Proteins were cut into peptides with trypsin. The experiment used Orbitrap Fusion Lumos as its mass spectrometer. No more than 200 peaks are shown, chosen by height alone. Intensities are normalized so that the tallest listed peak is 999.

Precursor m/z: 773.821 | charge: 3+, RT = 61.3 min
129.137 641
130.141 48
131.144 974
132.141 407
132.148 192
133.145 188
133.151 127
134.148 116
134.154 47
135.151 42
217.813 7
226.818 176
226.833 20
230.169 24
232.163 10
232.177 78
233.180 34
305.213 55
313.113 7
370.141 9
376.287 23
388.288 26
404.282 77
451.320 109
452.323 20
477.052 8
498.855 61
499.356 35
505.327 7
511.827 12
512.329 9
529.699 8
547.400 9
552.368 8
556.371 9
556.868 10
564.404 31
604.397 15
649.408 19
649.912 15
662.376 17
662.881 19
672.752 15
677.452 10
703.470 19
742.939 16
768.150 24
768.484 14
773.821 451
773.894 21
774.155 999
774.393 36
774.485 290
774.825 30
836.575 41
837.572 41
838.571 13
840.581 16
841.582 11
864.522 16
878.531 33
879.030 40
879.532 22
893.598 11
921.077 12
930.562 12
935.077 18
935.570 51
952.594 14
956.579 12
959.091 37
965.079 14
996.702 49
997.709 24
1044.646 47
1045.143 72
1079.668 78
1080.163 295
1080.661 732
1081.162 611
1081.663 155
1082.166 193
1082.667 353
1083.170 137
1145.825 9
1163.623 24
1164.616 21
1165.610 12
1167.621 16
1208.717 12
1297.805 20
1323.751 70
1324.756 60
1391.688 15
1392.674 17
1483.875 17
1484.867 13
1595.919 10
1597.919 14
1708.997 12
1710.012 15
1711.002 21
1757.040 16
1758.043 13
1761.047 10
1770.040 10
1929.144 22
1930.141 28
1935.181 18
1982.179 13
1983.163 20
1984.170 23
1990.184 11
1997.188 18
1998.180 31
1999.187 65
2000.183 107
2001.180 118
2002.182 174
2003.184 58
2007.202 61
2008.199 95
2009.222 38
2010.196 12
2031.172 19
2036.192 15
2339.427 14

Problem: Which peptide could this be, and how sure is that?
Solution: [+304.2071]-VK[+304.2071]GEWDK[+304.2071]IK[+304.2071]
Reliability: 99%

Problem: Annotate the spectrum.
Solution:
* 129.137 = tag reporter
* 130.141 = tag reporter
* 131.144 = tag reporter
* 132.141 = tag reporter
* 132.148 = tag reporter
* 133.145 = tag reporter
* 133.151 = tag reporter
* 134.148 = tag reporter
* 134.154 = tag reporter
* 135.151 = tag reporter
* 305.213 = tag ion
* 376.287 = a1
* 404.282 = b1
* 451.320 = y1
* 452.323 = y1 iso1
* 498.855 = y3++
* 499.356 = y3++ iso1
* 511.827 = b4++
* 512.329 = b4++ iso1
* 556.371 = y4++
* 556.868 = y4++ iso1
* 564.404 = y2
* 649.408 = y5++
* 649.912 = y5++ iso1
* 662.376 = b6++
* 662.881 = b6++ iso1
* 768.150 = precursor-NH3+++
* 768.484 = precursor-NH3+++ iso1
* 773.821 = precursor+++
* 774.155 = precursor+++ iso1
* 774.485 = precursor+++ iso2
* 774.825 = precursor+++ iso3
* 836.575 = b2
* 837.572 = b2 iso1
* 838.571 = b2 iso2
* 878.531 = b7++
* 879.030 = b7++ iso1
* 879.532 = b7++ iso2
* 893.598 = b3
* 935.077 = b8++
* 996.702 = y3
* 997.709 = y3 iso1
* 1208.717 = b5
* 1297.805 = y5
* 1323.751 = b6
* 1324.756 = b6 iso1
* 1483.875 = y7
* 1484.867 = y7 iso1

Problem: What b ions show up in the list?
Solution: b1, b2, b3, b4, b5, b6, b7 and b8.

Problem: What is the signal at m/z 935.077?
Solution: m/z 935.077 is b8++: the first 8 residues (VKGEWDKI), charge 2+.

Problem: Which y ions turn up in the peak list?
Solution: y1, y2, y3, y4, y5 and y7.